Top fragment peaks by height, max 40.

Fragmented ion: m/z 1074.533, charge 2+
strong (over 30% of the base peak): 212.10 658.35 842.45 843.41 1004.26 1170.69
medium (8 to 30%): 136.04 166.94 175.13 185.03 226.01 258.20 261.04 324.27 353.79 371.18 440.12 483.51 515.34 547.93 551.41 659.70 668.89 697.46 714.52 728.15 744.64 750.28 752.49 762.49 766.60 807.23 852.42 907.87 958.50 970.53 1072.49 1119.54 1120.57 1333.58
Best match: YAPNPGGGTYSLQPSPC(cam)LLR, fairly high, 90%
Modifications: carbamidomethylation on C17; Molecular formula: C95H146N26O29S; Bond coverage: 8 of 19; Species: Rattus norvegicus; Order not shown by the fragments: Y1-N4, P5-G8, S11-L12, P14-S15, P16-L19
Explained peaks: y1 (175.13) | y5 (658.35) | y7 (842.45) | y8 (970.53) | y10 (1170.69) | y11 (1333.58) | y16^2 (852.42) | b8 (714.52) | a5 (515.34) | y7 isotope (843.41)

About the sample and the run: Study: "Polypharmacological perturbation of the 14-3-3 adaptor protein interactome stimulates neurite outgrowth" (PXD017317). The sample under study is from Rattus norvegicus. The sample: material: cortical neuron lysate; time: 7 days in vitro; extract: GST-14-3-3 epsilon pull-down. The sample was digested using trypsin. Instrument | Orbitrap Fusion. Expect fragment mass errors of up to 0.5 m/z.